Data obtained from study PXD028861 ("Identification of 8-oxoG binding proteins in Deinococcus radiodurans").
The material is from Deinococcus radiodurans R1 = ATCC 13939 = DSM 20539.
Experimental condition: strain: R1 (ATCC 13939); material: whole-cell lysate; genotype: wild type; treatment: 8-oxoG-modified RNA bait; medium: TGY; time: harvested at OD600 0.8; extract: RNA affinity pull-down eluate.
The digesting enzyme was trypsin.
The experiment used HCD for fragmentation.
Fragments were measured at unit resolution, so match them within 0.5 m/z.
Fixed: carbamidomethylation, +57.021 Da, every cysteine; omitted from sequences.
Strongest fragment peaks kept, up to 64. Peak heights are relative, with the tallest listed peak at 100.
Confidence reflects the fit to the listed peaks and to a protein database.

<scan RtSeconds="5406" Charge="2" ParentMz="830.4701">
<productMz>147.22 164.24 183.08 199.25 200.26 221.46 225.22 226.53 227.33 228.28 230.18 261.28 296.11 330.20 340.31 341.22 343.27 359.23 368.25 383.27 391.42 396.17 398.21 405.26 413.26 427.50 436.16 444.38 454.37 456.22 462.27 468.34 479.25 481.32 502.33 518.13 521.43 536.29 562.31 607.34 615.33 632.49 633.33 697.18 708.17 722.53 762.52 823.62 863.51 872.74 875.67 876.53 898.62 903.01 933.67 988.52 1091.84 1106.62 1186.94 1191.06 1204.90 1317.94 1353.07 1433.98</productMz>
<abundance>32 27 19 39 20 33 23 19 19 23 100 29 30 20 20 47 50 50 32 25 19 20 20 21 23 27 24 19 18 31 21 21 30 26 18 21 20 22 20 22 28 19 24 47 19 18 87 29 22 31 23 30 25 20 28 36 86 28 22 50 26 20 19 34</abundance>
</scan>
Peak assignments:
- y1, 147.22
- b2, 230.18
- y2, 261.28
- b3, 343.27
- b4, 456.22
- y4, 502.33
- y6, 762.52
- y7, 875.67
- b8, 898.62
- y9, 1091.84
- y10, 1204.90
- y11, 1317.94
Assignment: TQIIISEIPYQLNK - secure
Chemical formula: C76H126N18O23
Monoisotopic mass: 1658.9243 Da
Precursor error: +0.8 ppm
Share of listed intensity explained: 28%
Bonds covered: 9 of 13
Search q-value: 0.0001
Species: Deinococcus radiodurans
Neutral mass: 1658.926 Da